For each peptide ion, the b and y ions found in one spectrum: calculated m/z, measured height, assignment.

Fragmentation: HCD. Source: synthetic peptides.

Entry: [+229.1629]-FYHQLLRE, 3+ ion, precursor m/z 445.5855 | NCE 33
148.060 20 y1
304.162 80 y2
339.184 170 b3 2+
377.239 490 b1
398.227 70 y6 2+
403.213 220 b4 2+
417.246 260 y3
459.755 30 b5 2+
479.759 20 y7 2+
516.297 10 b6 2+
530.330 549 y4
540.302 999 b2
658.388 539 y5
677.361 240 b3
795.447 40 y6

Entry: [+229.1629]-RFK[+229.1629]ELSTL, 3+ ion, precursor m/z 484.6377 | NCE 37
132.102 999 y1
193.639 250 b1 2+
233.150 978 y2
267.173 42 b2 2+
320.182 62 y3
386.271 125 b1
433.266 62 y4
445.802 146 b3 2+
460.287 62 y6 2+
510.324 874 b4 2+
533.821 83 y7 2+
566.866 416 b5 2+
610.382 562 b6 2+
660.906 167 b7 2+
919.566 62 y6
1066.635 62 y7

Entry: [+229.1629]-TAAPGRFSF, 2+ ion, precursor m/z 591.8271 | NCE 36
166.086 130 y1
253.118 200 y2
331.218 230 b1
355.685 10 y6 2+
392.237 440 b6 2+
400.187 20 y3
402.255 320 b2
465.772 60 b7 2+
473.292 999 b3
509.288 190 b8 2+
556.288 30 y4
613.309 30 y5
627.366 150 b5
710.362 310 y6
781.399 150 y7
852.436 280 y8

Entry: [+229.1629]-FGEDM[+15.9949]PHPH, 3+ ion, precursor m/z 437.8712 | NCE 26
156.077 180 y1
195.598 20 y3 2+
244.124 340 y4 2+
253.130 859 y2
317.642 120 y5 2+
375.155 70 y6 2+
377.239 110 b1
390.188 90 y3
434.260 220 b2
487.241 589 y4
530.242 80 b7 2+
563.303 380 b3
578.768 20 b8 2+
634.277 20 y5
678.330 999 b4
749.304 30 y6
825.365 110 b5

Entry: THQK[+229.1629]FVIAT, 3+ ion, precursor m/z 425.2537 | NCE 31
120.066 669 y1
191.103 200 y2
239.114 619 b2
362.719 689 b4 2+
367.172 150 b3
436.253 999 b5 2+
485.787 969 b6 2+
542.329 170 b7 2+
871.499 30 b5